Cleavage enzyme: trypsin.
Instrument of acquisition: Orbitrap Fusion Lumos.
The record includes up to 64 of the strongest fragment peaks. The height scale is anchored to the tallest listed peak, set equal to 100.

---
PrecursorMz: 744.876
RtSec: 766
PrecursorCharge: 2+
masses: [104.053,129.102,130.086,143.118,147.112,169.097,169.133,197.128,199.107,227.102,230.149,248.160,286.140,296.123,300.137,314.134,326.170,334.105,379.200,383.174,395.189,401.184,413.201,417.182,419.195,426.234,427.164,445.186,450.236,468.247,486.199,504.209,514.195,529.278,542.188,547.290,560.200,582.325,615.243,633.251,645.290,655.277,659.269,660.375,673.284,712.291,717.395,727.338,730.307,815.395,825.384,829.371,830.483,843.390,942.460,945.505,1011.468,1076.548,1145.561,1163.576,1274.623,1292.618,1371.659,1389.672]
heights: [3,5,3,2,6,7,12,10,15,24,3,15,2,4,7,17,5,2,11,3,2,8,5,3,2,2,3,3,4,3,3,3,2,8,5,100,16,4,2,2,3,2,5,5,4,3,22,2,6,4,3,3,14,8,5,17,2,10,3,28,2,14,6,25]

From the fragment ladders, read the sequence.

The precursor, m/z 744.876 with charge state 2+, has neutral mass 1487.737 Da.

With water plus a proton (19.018) as the starting point, the y ladder from the C-terminus reads:
y1 147.112: +128.094 = K
y2 248.160: +101.048 = T
y3 379.200: +131.040 = M
y4 450.236: +71.036 = A
y5 547.290: +97.054 = P
y6 660.375: +113.085 = L/I
y7 717.395: +57.020 = G
y8 830.483: +113.088 = L/I
y9 945.505: +115.022 = D
y10 1076.548: +131.043 = M
y11 1163.576: +87.028 = S
y12 1292.618: +129.042 = E
y13 1389.672: +97.054 = P
What remains between the final y ion and the whole peptide (MH+)? 99.07 = V

b ladder, read from the N-terminal end, beginning with a proton (1.007):
b2 197.128: +196.121 = perhaps P + V (order unknown)
b3 326.170: +129.042 = E
b4 413.201: +87.031 = S
b6 659.269: +246.068 = perhaps D + M (order unknown)
b8 829.371: +170.102 = perhaps A + V, or G + L/I (order unknown)
b9 942.460: +113.089 = L/I

It matches VPESMDLGIPAMTK, which is 1487.736 Da by calculation. Caveat: nothing in these steps tells L from I.

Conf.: near certain, 99%
Ion assignments: y_1 (147.112), y_2 (248.160), y_3 (379.200), y_4 (450.236), y_5 (547.290), y_6 (660.375), y_7 (717.395), y_8 (830.483), y_9 (945.505), y_10 (1076.548), y_11 (1163.576), y_12 (1292.618), y_13 (1389.672), b_2 (197.128), b_3 (326.170), b_4 (413.201), b_6 (659.269), b_8 (829.371), b_9 (942.460), y_1-H2O (129.102), y_1-NH3 (130.086), y_2-H2O (230.149), y_5-H2O (529.278), y_11-H2O (1145.561), y_13-H2O (1371.659), b_4-H2O (395.189), a_2 (169.133), int PA (169.097), int PE-CO (199.107), int PE (227.102), int DLG (286.140), int PES-H2O (296.123), int PAM (300.137), int PES (314.134), int SMD (334.105), int PAMT (401.184), int MDLG (417.182), int PESMD (560.200), int PESMDL (673.284), imm M (104.053)